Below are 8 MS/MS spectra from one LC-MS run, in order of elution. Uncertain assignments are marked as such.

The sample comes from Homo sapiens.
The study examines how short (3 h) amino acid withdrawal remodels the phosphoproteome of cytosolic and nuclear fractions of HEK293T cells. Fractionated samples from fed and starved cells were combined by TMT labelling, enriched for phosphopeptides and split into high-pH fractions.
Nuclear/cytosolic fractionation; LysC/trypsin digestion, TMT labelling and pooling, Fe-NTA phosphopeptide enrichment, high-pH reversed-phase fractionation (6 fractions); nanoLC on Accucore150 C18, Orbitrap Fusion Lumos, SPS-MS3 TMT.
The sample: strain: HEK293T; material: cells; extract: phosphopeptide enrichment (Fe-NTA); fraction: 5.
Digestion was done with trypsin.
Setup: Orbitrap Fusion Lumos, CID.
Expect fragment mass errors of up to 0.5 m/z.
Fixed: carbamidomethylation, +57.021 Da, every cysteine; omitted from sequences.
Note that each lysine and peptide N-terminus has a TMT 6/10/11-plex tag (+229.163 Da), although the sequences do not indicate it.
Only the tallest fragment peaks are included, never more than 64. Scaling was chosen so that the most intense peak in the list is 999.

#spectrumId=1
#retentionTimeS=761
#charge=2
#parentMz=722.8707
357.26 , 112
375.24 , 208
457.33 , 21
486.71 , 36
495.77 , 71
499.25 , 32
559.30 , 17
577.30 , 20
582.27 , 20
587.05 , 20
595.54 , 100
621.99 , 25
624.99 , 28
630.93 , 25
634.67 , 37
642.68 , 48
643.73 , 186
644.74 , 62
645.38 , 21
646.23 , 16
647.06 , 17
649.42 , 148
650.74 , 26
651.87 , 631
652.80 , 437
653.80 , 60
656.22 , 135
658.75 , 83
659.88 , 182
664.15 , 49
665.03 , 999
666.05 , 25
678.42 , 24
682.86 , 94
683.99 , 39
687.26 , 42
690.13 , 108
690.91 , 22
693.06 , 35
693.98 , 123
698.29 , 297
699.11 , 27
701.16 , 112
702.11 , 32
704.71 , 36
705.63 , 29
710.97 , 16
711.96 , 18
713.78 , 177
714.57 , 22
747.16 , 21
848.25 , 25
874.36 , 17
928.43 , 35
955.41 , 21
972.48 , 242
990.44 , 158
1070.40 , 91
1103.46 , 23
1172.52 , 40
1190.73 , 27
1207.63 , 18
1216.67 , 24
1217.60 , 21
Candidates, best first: {"LRTS(+79.97)TSDLSR": "tentative", "LRT(+79.97)STSDLSR": "speculative", "LRTST(+79.97)SDLSR": "speculative", "LRTSTS(+79.97)DLSR": "speculative"}
Neutral mass: 1443.727 Da
Peak labels, assuming the first: 375.24 = y3, 577.30 = y5, 678.42 = y6, 499.25 = b2, 955.41 = b6, 1070.40 = b7, 357.26 = y3-H2O, 559.30 = y5-H2O, 928.43 = y8-H2O, 972.48 = b7-H3PO4, 1172.52 = b9-H3PO4, 713.78 = precursor-H2O²⁺

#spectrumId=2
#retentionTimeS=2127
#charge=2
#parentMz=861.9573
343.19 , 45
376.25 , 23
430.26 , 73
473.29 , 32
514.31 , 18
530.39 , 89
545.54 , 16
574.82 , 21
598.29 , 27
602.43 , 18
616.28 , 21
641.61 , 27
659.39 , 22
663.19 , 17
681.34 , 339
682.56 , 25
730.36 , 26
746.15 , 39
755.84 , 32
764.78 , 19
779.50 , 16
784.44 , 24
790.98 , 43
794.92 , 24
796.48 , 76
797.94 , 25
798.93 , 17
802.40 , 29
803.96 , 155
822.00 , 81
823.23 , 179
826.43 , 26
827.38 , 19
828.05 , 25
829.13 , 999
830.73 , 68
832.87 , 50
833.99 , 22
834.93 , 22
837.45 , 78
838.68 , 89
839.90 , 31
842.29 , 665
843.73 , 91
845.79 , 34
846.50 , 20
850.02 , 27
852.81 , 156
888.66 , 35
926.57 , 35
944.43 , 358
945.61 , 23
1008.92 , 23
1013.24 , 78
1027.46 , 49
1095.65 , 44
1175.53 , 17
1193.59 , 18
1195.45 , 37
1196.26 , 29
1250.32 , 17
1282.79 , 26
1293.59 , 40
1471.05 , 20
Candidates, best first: {"LSPAT(+79.97)PTSEGPK": "good"}
Monoisotopic mass: 1721.9007 Da | Neutral mass: 1721.900 Da | Residues whose order the peaks leave open: P3-A4, P6-S8
Peak labels: 376.25 = y1, 473.29 = y2, 530.39 = y3, 659.39 = y4, 944.43 = y7, 1293.59 = y10, 343.19 = b1, 430.26 = b2, 598.29 = b4, 1193.59 = b9, 926.57 = y7-H2O, 1027.46 = y8-H3PO4, 681.34 = b5-H3PO4, 1095.65 = b9-H3PO4, 1175.53 = b9-H2O, 852.81 = precursor-H2O²⁺, 945.61 = y7 M+1

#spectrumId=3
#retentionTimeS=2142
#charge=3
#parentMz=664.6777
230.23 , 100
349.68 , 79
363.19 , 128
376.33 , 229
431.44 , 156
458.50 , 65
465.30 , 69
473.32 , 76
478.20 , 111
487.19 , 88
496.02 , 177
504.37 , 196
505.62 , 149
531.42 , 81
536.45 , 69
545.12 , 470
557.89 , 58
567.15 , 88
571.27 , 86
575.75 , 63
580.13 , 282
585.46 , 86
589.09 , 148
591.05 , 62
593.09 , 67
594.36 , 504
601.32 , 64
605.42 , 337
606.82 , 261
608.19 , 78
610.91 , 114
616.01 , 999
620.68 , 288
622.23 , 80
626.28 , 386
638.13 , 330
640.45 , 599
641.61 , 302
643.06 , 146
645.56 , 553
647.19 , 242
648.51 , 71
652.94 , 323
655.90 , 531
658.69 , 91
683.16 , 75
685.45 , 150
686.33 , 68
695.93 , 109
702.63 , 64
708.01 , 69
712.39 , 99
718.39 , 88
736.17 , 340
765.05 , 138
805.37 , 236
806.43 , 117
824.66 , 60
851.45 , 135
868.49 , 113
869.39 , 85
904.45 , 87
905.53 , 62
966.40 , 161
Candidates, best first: {"NRES(+79.97)YEVSLTQK": "firm"}
Monoisotopic mass: 1991.0131 Da | Neutral mass: 1991.011 Da | Residues whose order the peaks leave open: N1-E6
Peak labels: 376.33 = y1, 504.37 = y2, 605.42 = y3, 718.39 = y4, 805.37 = y5, 904.45 = y6, 594.36 = b7²⁺, 638.13 = b8²⁺, 349.68 = b4-H3PO4²⁺, 431.44 = b5-H3PO4²⁺, 496.02 = b6-H3PO4²⁺, 585.46 = b7-H2O²⁺, 589.09 = b8-H3PO4²⁺, 645.56 = b9-H3PO4²⁺, 685.45 = b9-H2O²⁺, 695.93 = b10-H3PO4²⁺, 601.32 = a3, 545.12 = b6²⁺ or b7-H3PO4²⁺, 806.43 = y5 M+1, 905.53 = y6 M+1

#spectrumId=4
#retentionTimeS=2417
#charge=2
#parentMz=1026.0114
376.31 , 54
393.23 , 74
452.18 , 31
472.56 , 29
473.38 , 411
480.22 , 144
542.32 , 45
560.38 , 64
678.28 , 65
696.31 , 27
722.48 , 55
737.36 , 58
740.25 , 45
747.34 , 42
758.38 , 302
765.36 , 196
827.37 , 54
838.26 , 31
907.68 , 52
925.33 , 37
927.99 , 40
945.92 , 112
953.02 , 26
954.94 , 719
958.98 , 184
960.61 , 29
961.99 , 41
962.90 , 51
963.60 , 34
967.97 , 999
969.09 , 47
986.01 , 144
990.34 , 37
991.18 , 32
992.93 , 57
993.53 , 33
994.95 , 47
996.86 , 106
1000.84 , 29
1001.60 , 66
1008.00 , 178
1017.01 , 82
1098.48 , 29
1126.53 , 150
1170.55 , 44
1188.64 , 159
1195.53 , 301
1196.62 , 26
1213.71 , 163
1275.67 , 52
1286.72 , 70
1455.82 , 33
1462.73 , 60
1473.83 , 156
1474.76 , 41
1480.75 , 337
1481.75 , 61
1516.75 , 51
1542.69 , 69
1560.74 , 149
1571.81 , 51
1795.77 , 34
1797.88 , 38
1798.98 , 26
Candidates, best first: {"YSPTSPTYSPTS(+79.97)PK": "tentative", "YSPTSPTYSPT(+79.97)SPK": "speculative", "YSPTSPTYS(+79.97)PTSPK": "speculative"}
Neutral mass: 2050.008 Da
Peak labels, assuming the first: 376.31 = y1, 473.38 = y2, 925.33 = y6, 1286.72 = y9, 1571.81 = y12, 393.23 = b1, 480.22 = b2, 765.36 = b5, 963.60 = b7, 1126.53 = b8, 1213.71 = b9, 542.32 = y3-H3PO4, 827.37 = y6-H3PO4, 1188.64 = y9-H3PO4, 1275.67 = y10-H3PO4, 1473.83 = y12-H3PO4, 747.34 = b5-H2O, 1195.53 = b9-H2O, 1480.75 = b12-H3PO4, 452.18 = a2, 1560.74 = y13-H3PO4 or b12-H2O, 1017.01 = precursor-H2O²⁺, 1196.62 = b9-H2O M+1, 1481.75 = b12-H3PO4 M+1

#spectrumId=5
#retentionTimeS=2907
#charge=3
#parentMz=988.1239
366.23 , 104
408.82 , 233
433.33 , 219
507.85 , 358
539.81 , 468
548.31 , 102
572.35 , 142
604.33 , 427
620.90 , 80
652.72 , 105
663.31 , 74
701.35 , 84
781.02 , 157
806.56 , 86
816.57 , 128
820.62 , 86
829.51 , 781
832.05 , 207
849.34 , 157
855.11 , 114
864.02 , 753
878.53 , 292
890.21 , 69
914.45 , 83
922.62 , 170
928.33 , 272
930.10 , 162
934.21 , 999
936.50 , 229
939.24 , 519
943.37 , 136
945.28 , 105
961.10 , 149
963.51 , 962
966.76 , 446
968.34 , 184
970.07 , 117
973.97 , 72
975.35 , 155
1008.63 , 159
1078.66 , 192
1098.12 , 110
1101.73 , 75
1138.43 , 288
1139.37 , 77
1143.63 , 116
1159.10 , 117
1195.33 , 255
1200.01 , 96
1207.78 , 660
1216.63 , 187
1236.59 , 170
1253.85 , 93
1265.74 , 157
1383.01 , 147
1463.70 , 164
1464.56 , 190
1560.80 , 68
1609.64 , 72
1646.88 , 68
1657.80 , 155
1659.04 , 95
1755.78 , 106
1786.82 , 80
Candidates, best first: {"KNDM(+15.99)DEPPPLDYGS(+79.97)GEDDGK": "firm"}
Monoisotopic mass: 2961.3559 Da | Neutral mass: 2961.350 Da | Residues whose order the peaks leave open: K1-D3, Y12-G13, G15-E16, G19-K20
Peak labels: 433.33 = y2, 548.31 = y3, 663.31 = y4, 849.34 = y6, 1236.59 = y9, 1464.56 = y11, 1755.78 = y14, 878.53 = y14²⁺, 943.37 = y15²⁺, 816.57 = b3, 408.82 = b3²⁺, 963.51 = b4, 1078.66 = b5, 539.81 = b5²⁺, 1207.78 = b6, 604.33 = b6²⁺, 806.56 = b10²⁺, 864.02 = b11²⁺, 973.97 = b13²⁺, 1265.74 = b18²⁺, 1138.43 = y9-H3PO4, 1463.70 = y12-H3PO4, 1560.80 = y13-H3PO4, 781.02 = y13-H3PO4²⁺, 1657.80 = y14-H3PO4, 1786.82 = y15-H3PO4, 934.21 = y15-H2O²⁺, 855.11 = b11-H2O²⁺, 936.50 = b12-H2O²⁺, 1008.63 = b14-H3PO4²⁺, 1101.73 = b16-H3PO4²⁺, 1159.10 = b17-H3PO4²⁺, 1216.63 = b18-H3PO4²⁺, 701.35 = b2 or b8²⁺, 829.51 = y14-H3PO4²⁺ or y13²⁺, 1139.37 = y9-H3PO4 M+1

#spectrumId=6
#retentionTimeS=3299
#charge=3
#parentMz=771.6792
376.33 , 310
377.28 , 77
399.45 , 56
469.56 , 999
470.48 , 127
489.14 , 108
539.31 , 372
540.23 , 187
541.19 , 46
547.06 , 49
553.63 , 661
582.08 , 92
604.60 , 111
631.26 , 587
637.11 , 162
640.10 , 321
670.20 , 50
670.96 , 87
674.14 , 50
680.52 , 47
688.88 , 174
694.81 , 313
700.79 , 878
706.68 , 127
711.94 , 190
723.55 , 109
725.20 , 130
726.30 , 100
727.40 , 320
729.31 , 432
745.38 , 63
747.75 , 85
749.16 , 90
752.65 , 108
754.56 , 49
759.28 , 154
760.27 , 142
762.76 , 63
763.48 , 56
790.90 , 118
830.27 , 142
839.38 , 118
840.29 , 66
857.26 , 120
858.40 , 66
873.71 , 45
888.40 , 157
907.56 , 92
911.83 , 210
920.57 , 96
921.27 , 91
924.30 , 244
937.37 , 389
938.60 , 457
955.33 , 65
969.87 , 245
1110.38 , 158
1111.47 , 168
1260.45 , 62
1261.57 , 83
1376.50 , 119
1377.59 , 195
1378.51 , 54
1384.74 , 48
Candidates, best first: {"ATSS(+79.97)SNPSS(+79.97)PAPDWYK": "tentative", "ATS(+79.97)SSNPSS(+79.97)PAPDWYK": "speculative", "ATSSS(+79.97)NPSS(+79.97)PAPDWYK": "speculative", "ATSS(+79.97)SNPS(+79.97)SPAPDWYK": "speculative"}
Neutral mass: 2312.016 Da
Peak labels, assuming the first: 376.33 = y1, 539.31 = y2, 937.37 = y5, 469.56 = y5²⁺, 553.63 = y7²⁺, 637.11 = y8²⁺, 729.31 = y10²⁺, 489.14 = b3, 857.26 = b6, 1376.50 = b11, 688.88 = b11²⁺, 969.87 = b15²⁺, 1261.57 = y9-H3PO4, 631.26 = y9-H3PO4²⁺, 907.56 = y14-H3PO4²⁺, 759.28 = b6-H3PO4, 1110.38 = b9-H3PO4, 640.10 = b11-H3PO4²⁺, 604.60 = b9²⁺ or b10-H3PO4²⁺, 725.20 = y3 or b5-H2O, 920.57 = b15-H3PO4²⁺ or y5-NH3, 377.28 = y1 M+1, 858.40 = b6 M+1

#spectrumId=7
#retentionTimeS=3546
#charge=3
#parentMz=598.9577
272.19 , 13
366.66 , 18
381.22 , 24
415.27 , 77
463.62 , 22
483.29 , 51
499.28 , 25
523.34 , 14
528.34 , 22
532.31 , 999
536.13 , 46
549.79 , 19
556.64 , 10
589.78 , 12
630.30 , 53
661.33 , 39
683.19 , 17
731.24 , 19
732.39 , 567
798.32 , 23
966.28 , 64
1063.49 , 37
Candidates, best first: {"LSSSGAPPADFPS(+79.97)PR": "firm"}
Monoisotopic mass: 1793.8552 Da | Neutral mass: 1793.851 Da | Residues whose order the peaks leave open: L1-G5, D10-F11, P12-S13, P14-R15
Peak labels: 272.19 = y2, 536.13 = y4, 798.32 = y6, 966.28 = y8, 1063.49 = y9, 532.31 = y9²⁺, 661.33 = b5, 732.39 = b6, 415.27 = b7²⁺, 463.62 = b8²⁺, 630.30 = b11²⁺, 483.29 = y9-H3PO4²⁺

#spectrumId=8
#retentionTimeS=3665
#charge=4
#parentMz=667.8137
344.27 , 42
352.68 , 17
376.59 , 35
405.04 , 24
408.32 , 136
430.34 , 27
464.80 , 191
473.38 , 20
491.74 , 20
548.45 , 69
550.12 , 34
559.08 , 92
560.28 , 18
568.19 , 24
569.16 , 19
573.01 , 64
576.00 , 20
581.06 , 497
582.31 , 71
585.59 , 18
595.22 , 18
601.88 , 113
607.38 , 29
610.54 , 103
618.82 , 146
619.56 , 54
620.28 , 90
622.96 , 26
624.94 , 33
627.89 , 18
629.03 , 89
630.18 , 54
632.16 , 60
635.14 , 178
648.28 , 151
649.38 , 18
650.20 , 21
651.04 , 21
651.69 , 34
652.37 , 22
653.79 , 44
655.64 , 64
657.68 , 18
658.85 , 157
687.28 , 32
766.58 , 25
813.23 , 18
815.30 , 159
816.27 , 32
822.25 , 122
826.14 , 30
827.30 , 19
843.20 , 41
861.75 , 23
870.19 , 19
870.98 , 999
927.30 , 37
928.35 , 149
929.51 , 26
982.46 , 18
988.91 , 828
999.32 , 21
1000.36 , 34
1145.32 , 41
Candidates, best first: {"AEEQQLPPPLS(+79.97)PPSPST(+79.97)PNHR": "speculative", "AEEQQLPPPLSPPS(+79.97)PST(+79.97)PNHR": "speculative", "AEEQQLPPPLS(+79.97)PPS(+79.97)PSTPNHR": "speculative", "AEEQQLPPPLS(+79.97)PPSPS(+79.97)TPNHR": "speculative"}
Neutral mass: 2667.226 Da
Peak labels, assuming the first: 822.25 = y14²⁺, 870.98 = y15²⁺, 581.06 = y15³⁺, 927.30 = y16²⁺, 618.82 = y16³⁺, 430.34 = b2, 559.08 = b3, 687.28 = b4, 815.30 = b5, 928.35 = b6, 464.80 = b6²⁺, 610.54 = b9²⁺, 816.27 = b5 M+1, 929.51 = b6 M+1